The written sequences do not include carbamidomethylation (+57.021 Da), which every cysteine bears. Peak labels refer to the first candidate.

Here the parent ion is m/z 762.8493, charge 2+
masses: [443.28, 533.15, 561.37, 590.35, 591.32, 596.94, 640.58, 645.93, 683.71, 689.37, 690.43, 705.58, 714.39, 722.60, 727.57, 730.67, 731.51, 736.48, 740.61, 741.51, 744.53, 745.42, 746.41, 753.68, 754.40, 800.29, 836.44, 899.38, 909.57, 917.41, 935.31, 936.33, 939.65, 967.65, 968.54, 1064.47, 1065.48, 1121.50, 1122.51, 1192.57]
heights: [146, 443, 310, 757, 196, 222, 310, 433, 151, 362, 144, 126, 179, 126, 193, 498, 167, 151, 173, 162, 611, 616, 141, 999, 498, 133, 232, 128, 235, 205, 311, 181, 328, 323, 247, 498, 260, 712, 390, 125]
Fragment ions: y4 533.15, y5 +G 590.35, y8 +MM[Oxidation]V 967.65, y9 +P 1064.47, y10 +G 1121.50, y10 2+ 561.37, y11 +A 1192.57, y11 2+ 596.94, y12 2+ +S 640.58, b10 935.31, b6-H2O 443.28, b10-H2O 917.41, y6 or b8 689.37, y7 or b9 836.44, parent-H2O 2+ 753.68, y5 13C 591.32, b10 13C 936.33, y8 13C 968.54, y9 13C 1065.48, y10 13C 1122.51
Proposed peptide: TGSSAGPMM[Oxidation]VGPNFR 70%; else TGSSAGPM[Oxidation]MVGPNFR 30%
The doubt is over which residue is modified.
Neutral mass: 1523.684 Da

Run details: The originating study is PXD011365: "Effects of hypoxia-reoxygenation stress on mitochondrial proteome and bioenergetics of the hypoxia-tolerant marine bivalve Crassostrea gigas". Material from Magallana gigas was analysed. Sample details: material: gill mitochondria; extract: phosphoprotein-enriched mitochondrial proteins. The proteins were cleaved with trypsin. The fragment scans are low resolution (about ±0.5 m/z).